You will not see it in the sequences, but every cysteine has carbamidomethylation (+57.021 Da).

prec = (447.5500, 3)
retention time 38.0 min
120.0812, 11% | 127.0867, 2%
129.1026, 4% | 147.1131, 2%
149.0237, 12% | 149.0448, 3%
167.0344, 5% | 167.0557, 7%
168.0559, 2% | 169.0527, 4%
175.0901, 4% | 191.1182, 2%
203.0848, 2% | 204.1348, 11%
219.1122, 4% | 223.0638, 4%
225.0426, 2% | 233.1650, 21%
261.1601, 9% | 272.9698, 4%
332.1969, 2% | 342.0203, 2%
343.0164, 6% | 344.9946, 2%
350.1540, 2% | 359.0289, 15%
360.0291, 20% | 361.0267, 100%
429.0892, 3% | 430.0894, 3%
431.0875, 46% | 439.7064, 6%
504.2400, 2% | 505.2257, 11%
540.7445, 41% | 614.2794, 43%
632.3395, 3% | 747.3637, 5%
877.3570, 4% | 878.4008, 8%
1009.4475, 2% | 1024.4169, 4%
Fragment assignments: 147.1131 -> y1, 204.1348 -> y2, 504.2400 -> y5, 632.3395 -> y6, 747.3637 -> y7, 878.4008 -> y8, 439.7064 -> y8^2, 1009.4475 -> y9, 505.2257 -> y9^2, 540.7445 -> y10^2, 614.2794 -> y11^2, 261.1601 -> b2, 332.1969 -> b3, 129.1026 -> y1-H2O, 233.1650 -> a2, 175.0901 -> internal AM-CO, 191.1182 -> internal FA-CO, 203.0848 -> internal AM, 219.1122 -> internal FA, 350.1540 -> internal FAM, 120.0812 -> imm(F)
Suggested sequence: IFAMMDKNADGK
Probability: 0.99
Modifications: none; Chemical formula: C57H93N15O18S2; Error: +1.3 ppm

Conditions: The specimen is from Homo sapiens. Protease for the digest: trypsin. Precursor fragmentation: HCD.